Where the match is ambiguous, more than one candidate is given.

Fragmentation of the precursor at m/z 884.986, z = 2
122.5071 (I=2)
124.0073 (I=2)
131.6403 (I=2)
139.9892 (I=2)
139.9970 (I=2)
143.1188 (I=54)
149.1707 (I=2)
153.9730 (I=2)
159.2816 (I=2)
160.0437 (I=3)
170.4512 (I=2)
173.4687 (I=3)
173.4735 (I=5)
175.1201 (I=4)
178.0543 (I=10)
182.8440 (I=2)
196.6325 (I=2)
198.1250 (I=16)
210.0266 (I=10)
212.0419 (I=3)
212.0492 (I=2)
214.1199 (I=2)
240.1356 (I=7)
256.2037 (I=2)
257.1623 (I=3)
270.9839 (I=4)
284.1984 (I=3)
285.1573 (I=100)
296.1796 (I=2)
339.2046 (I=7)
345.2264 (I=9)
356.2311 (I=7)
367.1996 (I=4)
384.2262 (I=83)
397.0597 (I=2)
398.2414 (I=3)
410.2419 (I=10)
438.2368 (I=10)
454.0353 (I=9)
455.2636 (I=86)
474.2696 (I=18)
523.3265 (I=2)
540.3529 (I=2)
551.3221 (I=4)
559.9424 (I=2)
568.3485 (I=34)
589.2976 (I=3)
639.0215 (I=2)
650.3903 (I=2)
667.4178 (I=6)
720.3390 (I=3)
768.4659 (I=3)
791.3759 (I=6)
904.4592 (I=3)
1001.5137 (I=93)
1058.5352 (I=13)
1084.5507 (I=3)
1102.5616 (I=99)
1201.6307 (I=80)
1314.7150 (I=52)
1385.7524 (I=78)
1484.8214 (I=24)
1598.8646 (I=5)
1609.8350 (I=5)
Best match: [+57.0215]-INVALVTPIAMDEGLR
Confidence: 70%
Runners-up: none of these - 30%
Neutral mass: 1767.957 Da
Fragment matches:
143.1188  a1+
175.1201  y1+
214.1199  internal NV
257.1623  a2+
284.1984  internal VAL
285.1573  b2+
345.2264  y3+
356.2311  a3+
367.1996  b3-NH3+
384.2262  b3+
398.2414  internal NVAL
438.2368  b4-NH3+
455.2636  b4+
474.2696  y4+
540.3529  a5+
551.3221  b5-NH3+
568.3485  b5+
589.2976  y5+
650.3903  b6-NH3+
667.4178  b6+
720.3390  y6+
768.4659  b7+
791.3759  y7+
904.4592  y8+
1001.5137  y9+
1084.5507  y10-H2O+
1102.5616  y10+
1201.6307  y11+
1314.7150  y12+
1385.7524  y13+
1484.8214  y14+
1598.8646  y15+

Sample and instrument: Organism(s): Candidatus Kuenenia stuttgartensis. Conditions of this sample: run type: fraction series; strain: CSTR1; material: cell extract; extract: size exclusion fraction F18 (0.5 mL); fraction: F18. Proteins were digested with trypsin. Which instrument and fragmentation? Orbitrap Fusion and HCD.